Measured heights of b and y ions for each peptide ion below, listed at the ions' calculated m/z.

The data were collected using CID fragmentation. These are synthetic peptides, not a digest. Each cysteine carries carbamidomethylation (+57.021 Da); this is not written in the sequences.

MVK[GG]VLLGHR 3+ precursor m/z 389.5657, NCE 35
156.593 / 20 y2++
175.119 / 100 y1
185.103 / 80 y3++
231.116 / 170 b2
237.131 / 20 b3++
241.645 / 210 y4++
286.665 / 30 b4++
298.187 / 90 y5++
312.178 / 110 y2
343.207 / 150 b5++
347.722 / 120 y6++
369.199 / 900 y3
399.749 / 60 b6++
428.260 / 40 b7++
468.791 / 1000 y7++
473.254 / 90 b3
482.283 / 530 y4
496.789 / 20 b8++
518.325 / 830 y8++
572.322 / 90 b4
595.367 / 110 y5
685.407 / 150 b5
694.436 / 20 y6
798.491 / 20 b6

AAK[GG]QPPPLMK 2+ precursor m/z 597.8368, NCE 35
278.153 / 20 y2
341.701 / 20 y6++
354.195 / 40 b6++
385.219 / 280 b3
402.722 / 10 b7++
488.290 / 40 y4
513.278 / 360 b4
524.784 / 10 b9++
526.800 / 270 y8++
562.318 / 30 y9++
585.343 / 70 y5
610.331 / 20 b5
682.396 / 1000 y6
707.383 / 10 b6
810.454 / 120 y7
917.520 / 30 b8
1048.561 / 50 b9

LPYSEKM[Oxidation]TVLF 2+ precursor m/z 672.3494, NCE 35
211.144 / 20 b2
279.170 / 300 y2
374.207 / 130 b3
433.210 / 30 b7++
461.239 / 50 b4
479.286 / 20 y4
483.734 / 40 b8++
533.268 / 260 b9++
567.281 / 250 y9++
590.282 / 1000 b5
615.807 / 470 y10++
626.322 / 20 y5
718.377 / 50 b6
754.417 / 50 y6
865.412 / 60 b7
883.459 / 50 y7
966.460 / 60 b8
970.491 / 110 y8
1065.529 / 650 b9
1133.555 / 90 y9
1178.613 / 100 b10

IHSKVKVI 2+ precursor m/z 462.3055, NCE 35
231.170 / 120 y2
233.642 / 210 b4++
251.150 / 660 b2
338.182 / 70 b3
347.224 / 90 b6++
359.265 / 50 y3
396.758 / 1000 b7++
405.763 / 830 y7++
565.346 / 60 b5
586.429 / 70 y5
673.461 / 850 y6
693.441 / 120 b6
792.509 / 40 b7
810.520 / 30 y7

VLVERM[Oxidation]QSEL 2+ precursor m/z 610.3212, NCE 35
213.160 / 100 b2
261.145 / 30 y2
312.228 / 50 b3
348.177 / 50 y3
436.737 / 40 b7++
441.271 / 40 b4
476.235 / 20 y4
480.253 / 150 b8++
504.245 / 320 y8++
544.774 / 1000 b9++
560.787 / 80 y9++
597.372 / 50 b5
623.271 / 30 y5
744.407 / 70 b6
779.372 / 110 y6
872.466 / 240 b7
908.414 / 210 y7
959.498 / 210 b8
1007.483 / 270 y8
1088.541 / 60 b9